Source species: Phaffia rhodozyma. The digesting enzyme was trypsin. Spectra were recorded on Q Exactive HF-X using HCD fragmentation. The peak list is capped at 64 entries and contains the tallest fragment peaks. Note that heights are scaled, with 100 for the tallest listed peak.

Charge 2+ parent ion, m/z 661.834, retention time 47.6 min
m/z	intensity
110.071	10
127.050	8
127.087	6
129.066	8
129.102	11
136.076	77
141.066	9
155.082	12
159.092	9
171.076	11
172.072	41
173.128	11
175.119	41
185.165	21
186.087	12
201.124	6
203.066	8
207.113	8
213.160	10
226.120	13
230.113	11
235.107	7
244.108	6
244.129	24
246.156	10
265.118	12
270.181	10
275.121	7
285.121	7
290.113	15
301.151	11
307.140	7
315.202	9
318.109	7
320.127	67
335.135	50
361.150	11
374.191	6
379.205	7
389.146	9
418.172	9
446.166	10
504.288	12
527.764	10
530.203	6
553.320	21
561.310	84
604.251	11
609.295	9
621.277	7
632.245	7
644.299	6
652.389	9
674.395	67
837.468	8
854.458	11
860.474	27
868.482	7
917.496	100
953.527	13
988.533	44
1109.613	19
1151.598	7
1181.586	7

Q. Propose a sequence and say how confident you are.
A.
* GNYAGWIGSK[GG]R - 99%

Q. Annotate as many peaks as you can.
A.
- 917.50: y7
- 561.31: y4
- 136.08: imm Y
- 674.40: y5
- 335.14: b3
- 988.53: y8
- 175.12: y1
- 172.07: b2
- 860.47: y6
- 504.29: y3
- 446.17: b5-NH3
- 389.15: b4-NH3
- 159.09: imm W
- 207.11: internal YA-CO
- 129.07: internal AG
- 1151.60: y9
- 235.11: internal YA
- 632.25: b6-NH3
- 307.14: a3
- 318.11: b3-NH3
- 244.11: internal GW